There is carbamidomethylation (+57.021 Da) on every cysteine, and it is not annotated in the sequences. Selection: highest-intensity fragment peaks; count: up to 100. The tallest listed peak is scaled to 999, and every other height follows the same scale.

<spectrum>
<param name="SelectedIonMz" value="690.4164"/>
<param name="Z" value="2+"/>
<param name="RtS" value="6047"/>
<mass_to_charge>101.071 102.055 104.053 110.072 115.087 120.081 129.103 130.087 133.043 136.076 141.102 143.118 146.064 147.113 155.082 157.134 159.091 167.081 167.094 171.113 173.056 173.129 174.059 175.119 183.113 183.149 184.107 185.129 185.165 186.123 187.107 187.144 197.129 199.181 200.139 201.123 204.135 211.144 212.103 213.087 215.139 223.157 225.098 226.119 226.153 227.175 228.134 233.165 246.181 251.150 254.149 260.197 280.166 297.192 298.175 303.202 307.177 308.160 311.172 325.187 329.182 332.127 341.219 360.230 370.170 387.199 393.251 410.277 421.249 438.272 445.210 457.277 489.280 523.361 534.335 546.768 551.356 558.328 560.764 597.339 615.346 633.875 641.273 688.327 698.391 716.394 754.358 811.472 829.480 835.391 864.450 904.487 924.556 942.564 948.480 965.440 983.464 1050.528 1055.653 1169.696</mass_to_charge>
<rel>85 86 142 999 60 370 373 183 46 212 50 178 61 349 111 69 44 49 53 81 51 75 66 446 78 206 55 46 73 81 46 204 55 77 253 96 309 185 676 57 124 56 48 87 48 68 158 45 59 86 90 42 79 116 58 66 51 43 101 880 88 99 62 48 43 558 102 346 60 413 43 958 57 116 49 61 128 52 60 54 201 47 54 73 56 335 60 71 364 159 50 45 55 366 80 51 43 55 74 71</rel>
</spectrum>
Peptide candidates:
* LPNILLTGTPGVGK (99%)
Modifications: none
Molecular formula: C63H110N16O18
Calculated mass: 1378.8184 Da
Precursor mass error: -0.1 ppm
Cleavages seen: 12 of 13
Matched peaks: 129.103 [y1-H2O], 130.087 [y1-NH3], 147.113 [y1], 183.149 [a2], 186.123 [y2-H2O], 187.107 [y2-NH3], 204.135 [y2], 211.144 [b2], 254.149 [internal PGV], 297.192 [a3], 303.202 [y3], 307.177 [b3-H2O], 308.160 [b3-NH3], 311.172 [internal PGVG], 325.187 [b3], 341.219 [internal NIL], 410.277 [a4], 421.249 [b4-NH3], 438.272 [b4], 457.277 [y5], 523.361 [a5], 534.335 [b5-NH3], 551.356 [b5], 558.328 [y6], 597.339 [y7-H2O], 615.346 [y7], 633.875 [y13++], 698.391 [y8-H2O], 716.394 [y8], 811.472 [y9-H2O], 829.480 [y9], 924.556 [y10-H2O], 942.564 [y10], 1055.653 [y11], 1169.696 [y12]

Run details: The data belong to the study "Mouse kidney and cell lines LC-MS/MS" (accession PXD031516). This one is from Mus musculus. Sample conditions: genotype: wild type. The digest was prepared with trypsin. Tandem mass spectra were obtained by HCD.